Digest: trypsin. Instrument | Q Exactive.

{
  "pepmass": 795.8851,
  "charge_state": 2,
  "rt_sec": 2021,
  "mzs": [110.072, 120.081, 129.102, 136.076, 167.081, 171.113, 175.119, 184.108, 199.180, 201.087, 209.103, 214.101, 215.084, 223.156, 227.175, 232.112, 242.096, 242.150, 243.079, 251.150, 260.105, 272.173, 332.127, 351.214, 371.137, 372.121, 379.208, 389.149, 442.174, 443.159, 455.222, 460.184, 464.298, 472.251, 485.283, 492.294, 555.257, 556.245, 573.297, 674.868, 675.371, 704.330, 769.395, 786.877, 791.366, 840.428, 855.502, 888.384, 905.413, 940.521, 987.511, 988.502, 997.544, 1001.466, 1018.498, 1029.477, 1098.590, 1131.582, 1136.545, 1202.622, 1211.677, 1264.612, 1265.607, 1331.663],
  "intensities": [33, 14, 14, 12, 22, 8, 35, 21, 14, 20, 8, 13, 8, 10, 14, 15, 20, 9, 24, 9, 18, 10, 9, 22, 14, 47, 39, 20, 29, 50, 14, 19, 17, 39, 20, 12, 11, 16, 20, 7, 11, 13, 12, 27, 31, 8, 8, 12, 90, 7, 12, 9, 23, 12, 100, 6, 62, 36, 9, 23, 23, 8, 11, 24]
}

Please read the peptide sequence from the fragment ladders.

With a charge of 2+, the precursor at m/z 795.8851 amounts to 1589.756 Da as a neutral molecule.

For the y series, read from the C-terminus and start from water plus a proton (19.018):
y1 175.119: +156.101 = R
y? 472.251: +297.132 = an open gap
y? 573.297: +101.046 = T
y? 704.330: +131.033 = M
y? 791.366: +87.036 = S
y? 905.413: +114.047 = N
y? 1018.498: +113.085 = L/I
y? 1131.582: +113.084 = L/I
y? 1202.622: +71.040 = A
y? 1331.663: +129.041 = E
MH+ exceeds the last y ion by 259.10, corresponding to a gap consistent with C + R, or M + Q

b series, read from the N-terminus, starting from a proton (1.007):
b2 260.105: +259.098 = a gap consistent with C + R, or M + Q
b3 389.149: +129.044 = E
b4 460.184: +71.035 = A

Combined: (259.098 Da)EALLNSMT(297.132 Da)R. These steps give only the mass of each gap. Mass does not tell L from I, so L stands for either.

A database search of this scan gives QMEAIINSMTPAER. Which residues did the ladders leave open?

259.098: QM, 259.099 by calculation
297.132: PAE, 297.132 by calculation
Whole peptide: calculated 1589.754 Da, measured 1589.756.

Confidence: high
Marked peaks:
y1: 175.119
int. II-CO: 199.180
int. EA: 201.087
int. II: 227.175
a2: 232.112
b2-H2O: 242.096
b2-NH3: 243.079
b2: 260.105
int. MEA: 332.127
b3-H2O: 371.137
b3-NH3: 372.121
b3: 389.149
b4-H2O: 442.174
b4-NH3: 443.159
y4-NH3: 455.222
b4: 460.184
y4: 472.251
b5-H2O: 555.257
b5-NH3: 556.245
y5: 573.297
y6: 704.330
precursor-H2O²⁺: 786.877
y7: 791.366
y8-NH3: 888.384
y8: 905.413
y9-NH3: 1001.466
y9: 1018.498
y10: 1131.582
y11: 1202.622
y12: 1331.663